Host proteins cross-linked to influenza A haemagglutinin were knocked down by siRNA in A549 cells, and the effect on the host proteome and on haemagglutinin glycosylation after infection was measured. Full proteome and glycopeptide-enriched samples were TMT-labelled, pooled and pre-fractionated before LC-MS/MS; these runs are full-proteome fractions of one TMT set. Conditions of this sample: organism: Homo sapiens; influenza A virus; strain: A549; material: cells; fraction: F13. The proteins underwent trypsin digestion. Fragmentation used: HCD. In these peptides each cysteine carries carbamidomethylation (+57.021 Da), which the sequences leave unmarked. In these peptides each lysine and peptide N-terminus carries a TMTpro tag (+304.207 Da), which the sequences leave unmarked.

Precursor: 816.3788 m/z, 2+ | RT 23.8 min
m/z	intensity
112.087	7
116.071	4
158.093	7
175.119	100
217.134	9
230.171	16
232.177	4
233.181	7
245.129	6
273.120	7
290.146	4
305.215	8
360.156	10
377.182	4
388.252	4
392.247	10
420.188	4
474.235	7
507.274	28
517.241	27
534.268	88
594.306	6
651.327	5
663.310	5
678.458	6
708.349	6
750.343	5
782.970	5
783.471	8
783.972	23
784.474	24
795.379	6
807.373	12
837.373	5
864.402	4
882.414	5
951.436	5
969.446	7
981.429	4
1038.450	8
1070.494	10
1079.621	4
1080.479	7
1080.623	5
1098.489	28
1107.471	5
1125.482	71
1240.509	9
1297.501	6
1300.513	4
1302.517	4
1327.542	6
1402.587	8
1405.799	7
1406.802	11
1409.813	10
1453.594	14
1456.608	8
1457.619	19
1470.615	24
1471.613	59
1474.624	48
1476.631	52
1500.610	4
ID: SDSGGSSSEPFDR
Confidence: 0.99
Next best: none
Monoisotopic mass: 1630.7395 Da
Precursor error: +2.1 ppm
Intensity explained: 57%
Bonds covered: 11 of 12
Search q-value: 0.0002
Species: Homo sapiens
Measured neutral mass: 1630.743 Da
Peaks accounted for:
112.087	7	immonium R-NH3
116.071	4	?
158.093	7	y1-NH3
175.119	100	y1
217.134	9	PF-CO internal
230.171	16	?
232.177	4	?
233.181	7	?
245.129	6	PF internal
273.120	7	y2-NH3
290.146	4	y2
305.215	8	intact tag
360.156	10	PFD internal
377.182	4	?
388.252	4	?
392.247	10	b1
420.188	4	y3-NH3
474.235	7	?
507.274	28	b2
517.241	27	y4-NH3
534.268	88	y4
594.306	6	b3
651.327	5	b4
663.310	5	y5
678.458	6	?
708.349	6	b5
750.343	5	y6
782.970	5	?
783.471	8	?
783.972	23	?
784.474	24	?
795.379	6	b6
807.373	12	precursor-H2O++
837.373	5	y7
864.402	4	b7-H2O
882.414	5	b7
951.436	5	b8-H2O
969.446	7	b8
981.429	4	y9
1038.450	8	y10
1070.494	10	a9
1079.621	4	?
1080.479	7	b9-H2O
1080.623	5	?
1098.489	28	b9
1107.471	5	y11-H2O
1125.482	71	y11
1240.509	9	y12
1297.501	6	?
1300.513	4	?
1302.517	4	?
1327.542	6	?
1402.587	8	?
1405.799	7	?
1406.802	11	?
1409.813	10	?
1453.594	14	?
1456.608	8	?
1457.619	19	?
1470.615	24	?
1471.613	59	?
1474.624	48	?
1476.631	52	?
1500.610	4	?